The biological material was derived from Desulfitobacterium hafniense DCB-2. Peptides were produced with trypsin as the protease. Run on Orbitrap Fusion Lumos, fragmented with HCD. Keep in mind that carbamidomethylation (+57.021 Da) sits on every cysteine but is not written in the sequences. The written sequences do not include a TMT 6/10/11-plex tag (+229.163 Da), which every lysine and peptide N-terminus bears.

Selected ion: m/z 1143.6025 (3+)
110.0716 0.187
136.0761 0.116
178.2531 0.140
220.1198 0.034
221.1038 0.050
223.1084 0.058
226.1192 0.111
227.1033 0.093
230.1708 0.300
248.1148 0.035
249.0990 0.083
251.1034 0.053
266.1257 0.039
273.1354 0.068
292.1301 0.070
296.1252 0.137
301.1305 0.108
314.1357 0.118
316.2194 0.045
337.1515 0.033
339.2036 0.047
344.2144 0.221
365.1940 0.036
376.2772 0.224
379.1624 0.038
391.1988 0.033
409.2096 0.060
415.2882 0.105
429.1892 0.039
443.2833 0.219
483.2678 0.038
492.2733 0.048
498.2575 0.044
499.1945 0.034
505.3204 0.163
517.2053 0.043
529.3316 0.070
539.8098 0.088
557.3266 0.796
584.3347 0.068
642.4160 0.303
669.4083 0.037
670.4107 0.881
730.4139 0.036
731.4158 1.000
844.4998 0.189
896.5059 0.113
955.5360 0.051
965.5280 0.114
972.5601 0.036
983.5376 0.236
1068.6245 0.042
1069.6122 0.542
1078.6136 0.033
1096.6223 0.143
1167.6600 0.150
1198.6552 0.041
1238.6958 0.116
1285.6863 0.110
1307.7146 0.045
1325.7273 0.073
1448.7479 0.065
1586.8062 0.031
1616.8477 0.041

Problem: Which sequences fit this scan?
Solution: NVNIPESIAASYQVQHYSEPQLPEEK
Confidence in the match: almost certain, 99%

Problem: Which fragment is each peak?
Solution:
110.0716	Imm-H
136.0761	Imm-Y
223.1084	SY-CO internal
226.1192	PQ internal
227.1033	PE internal
230.1708	cleaved tag
251.1034	SY internal
266.1257	QH internal
273.1354	HY-CO internal
292.1301	YQ internal
296.1252	PES-H2O internal
301.1305	HY internal
314.1357	PES internal
316.2194	a1
339.2036	PQL internal
344.2144	b1
365.1940	VQH internal
376.2772	y1
379.1624	SYQ internal
391.1988	YQV internal
415.2882	a2
429.1892	QHY internal
443.2833	b2
498.2575	PESIA internal
505.3204	y2
517.2053	HYSE internal
529.3316	a3
557.3266	b3
642.4160	a4
670.4107	b4
731.4158	y4
844.4998	y5
896.5059	b6
955.5360	y6-NH3
965.5280	b7-H2O
972.5601	y6
983.5376	b7
1068.6245	a8
1069.6122	y7
1078.6136	b8-H2O
1096.6223	b8
1167.6600	b9
1198.6552	y8
1238.6958	b10
1285.6863	y9
1307.7146	b11-H2O
1325.7273	b11
1448.7479	y10
1616.8477	b13

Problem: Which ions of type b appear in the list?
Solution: b1, b2, b3, b4, b6, b7, b8, b9, b10, b11 and b13.